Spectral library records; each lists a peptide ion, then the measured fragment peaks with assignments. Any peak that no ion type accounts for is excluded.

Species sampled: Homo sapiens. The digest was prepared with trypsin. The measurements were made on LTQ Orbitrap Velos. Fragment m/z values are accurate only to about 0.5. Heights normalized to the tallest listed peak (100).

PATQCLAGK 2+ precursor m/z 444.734
169.0 4 b2
204.1 1 y2
275.2 1 y3
398.2 1 b4
435.9 100 precursor-H2O(2+)
614.3 1 b6
619.3 3 y6
685.3 1 b7
720.4 19 y7
721.3 8 y7 isotope
791.4 5 y8
792.4 2 y8 isotope
Certainty: 0.99